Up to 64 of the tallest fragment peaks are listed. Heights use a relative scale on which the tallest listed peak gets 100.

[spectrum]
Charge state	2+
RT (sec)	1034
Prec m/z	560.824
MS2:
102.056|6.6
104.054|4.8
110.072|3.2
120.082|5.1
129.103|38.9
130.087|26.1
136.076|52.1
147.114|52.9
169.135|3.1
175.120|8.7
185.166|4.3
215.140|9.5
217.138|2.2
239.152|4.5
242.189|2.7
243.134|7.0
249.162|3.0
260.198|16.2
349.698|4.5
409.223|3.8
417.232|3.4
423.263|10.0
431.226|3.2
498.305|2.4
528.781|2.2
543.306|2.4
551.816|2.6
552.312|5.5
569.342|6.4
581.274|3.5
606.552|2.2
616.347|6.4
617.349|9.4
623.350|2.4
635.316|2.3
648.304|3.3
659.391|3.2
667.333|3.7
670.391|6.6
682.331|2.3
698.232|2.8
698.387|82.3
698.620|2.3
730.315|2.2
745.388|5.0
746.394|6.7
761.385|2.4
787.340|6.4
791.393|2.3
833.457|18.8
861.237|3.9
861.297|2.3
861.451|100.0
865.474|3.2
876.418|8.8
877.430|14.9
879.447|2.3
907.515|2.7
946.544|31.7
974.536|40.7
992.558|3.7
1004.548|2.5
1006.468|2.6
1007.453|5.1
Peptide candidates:
#1 VRELAEYIK, very high
PTMs: none
Theoretical neutral mass: 1119.6288 Da
Share of listed intensity explained: 77%
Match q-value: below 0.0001
Source protein: Conserved protein (DEACI_0590, A0A8S0WLB9)
Protein positions: 61-69
Neutral mass: 1119.633 Da
Annotation: immonium E = 102.056, y1-H2O = 129.103, y1-NH3 = 130.087, immonium Y = 136.076, y1 = 147.114, int EL-CO = 215.140, b2-NH3 = 239.152, y2-H2O = 242.189, int EL = 243.134, y2 = 260.198, b6++ = 349.698, y3 = 423.263, b7++ = 431.226, b4 = 498.305, precursor-H2O++ = 551.816, y4 = 552.312, b5 = 569.342, y5 = 623.350, a6 = 670.391, b6 = 698.387, a7 = 833.457, b7 = 861.451, y7 = 865.474, a8 = 946.544, b8 = 974.536, y8-NH3 = 1004.548

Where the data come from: Organism(s): Acididesulfobacillus acetoxydans. The sample: strain: DSM 29876; material: cells; medium: anoxic basal medium with glycerol and yeast extract; time: mid-exponential phase; treatment: nitrate as electron acceptor (20 mM nitrate). Proteolytic enzyme: trypsin. The peptide ions were fragmented by HCD; the mass spectrometer was Orbitrap Exploris 480.